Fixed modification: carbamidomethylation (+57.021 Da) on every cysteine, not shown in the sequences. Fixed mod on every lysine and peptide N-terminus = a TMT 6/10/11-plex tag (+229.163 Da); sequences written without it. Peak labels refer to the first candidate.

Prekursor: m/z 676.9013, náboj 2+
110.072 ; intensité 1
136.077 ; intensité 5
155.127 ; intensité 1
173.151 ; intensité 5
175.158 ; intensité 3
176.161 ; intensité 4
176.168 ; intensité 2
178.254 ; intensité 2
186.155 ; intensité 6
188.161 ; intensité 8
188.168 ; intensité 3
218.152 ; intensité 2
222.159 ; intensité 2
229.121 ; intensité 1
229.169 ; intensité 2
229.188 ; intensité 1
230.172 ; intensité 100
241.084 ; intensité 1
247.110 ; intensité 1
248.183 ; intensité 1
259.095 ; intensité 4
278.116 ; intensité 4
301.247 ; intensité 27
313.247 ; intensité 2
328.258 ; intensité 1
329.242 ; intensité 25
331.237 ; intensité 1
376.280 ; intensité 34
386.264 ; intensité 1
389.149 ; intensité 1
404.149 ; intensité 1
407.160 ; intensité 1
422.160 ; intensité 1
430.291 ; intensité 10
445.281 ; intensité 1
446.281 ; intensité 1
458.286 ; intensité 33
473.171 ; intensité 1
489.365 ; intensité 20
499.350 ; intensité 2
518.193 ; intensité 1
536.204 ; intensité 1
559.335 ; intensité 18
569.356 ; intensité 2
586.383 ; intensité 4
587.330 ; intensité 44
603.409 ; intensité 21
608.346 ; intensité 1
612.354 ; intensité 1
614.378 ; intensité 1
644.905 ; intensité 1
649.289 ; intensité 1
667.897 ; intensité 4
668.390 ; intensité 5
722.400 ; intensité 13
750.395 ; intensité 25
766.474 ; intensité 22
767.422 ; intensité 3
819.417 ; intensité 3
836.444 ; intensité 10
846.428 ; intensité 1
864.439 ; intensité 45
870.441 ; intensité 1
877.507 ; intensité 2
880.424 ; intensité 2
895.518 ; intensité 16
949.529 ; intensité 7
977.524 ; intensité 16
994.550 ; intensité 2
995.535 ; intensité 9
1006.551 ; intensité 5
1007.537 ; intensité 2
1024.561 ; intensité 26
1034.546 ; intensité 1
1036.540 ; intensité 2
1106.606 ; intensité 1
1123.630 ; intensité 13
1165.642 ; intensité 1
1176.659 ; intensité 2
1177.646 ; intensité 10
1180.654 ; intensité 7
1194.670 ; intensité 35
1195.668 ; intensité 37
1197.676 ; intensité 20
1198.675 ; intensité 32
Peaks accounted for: 136.077 imm(Y), 230.172 whole tag, 241.084 internal EE-H2O, 259.095 internal EE, 278.116 internal YN, 301.247 a1, 329.242 b1, 376.280 y1, 389.149 internal EYN-H2O, 404.149 internal EEY-H2O, 407.160 internal EYN, 422.160 internal EEY, 430.291 a2, 458.286 b2, 489.365 y2, 536.204 internal EEYN, 559.335 a3, 586.383 y3-NH3, 587.330 b3, 603.409 y3, 667.897 p-H2O^2, 668.390 p-NH3^2, 722.400 a4, 750.395 b4, 766.474 y4, 836.444 a5, 846.428 b5-H2O, 864.439 b5, 877.507 y5-H2O, 895.518 y5, 949.529 a6, 977.524 b6, 1006.551 y6-H2O, 1007.537 y6-NH3, 1024.561 y6
Interpretation: VEEYNLK 99%
Modified residues: only the fixed ones
Chemical formula: C56[13C]8H103N11[15N]2O18
Calculated mass: 1351.7753 Da
Error: +9.4 ppm
Bonds covered: 6 of 6
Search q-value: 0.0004

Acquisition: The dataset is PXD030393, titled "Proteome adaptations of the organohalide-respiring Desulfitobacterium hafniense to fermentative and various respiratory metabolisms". The biological material was derived from Desulfitobacterium hafniense DCB-2. Sample details: strain: DCB-2; material: cells; extract: OFF-Gel peptide fraction; fraction: 02. Enzymatic digestion was performed using trypsin. Measured on Orbitrap Fusion Lumos (HCD).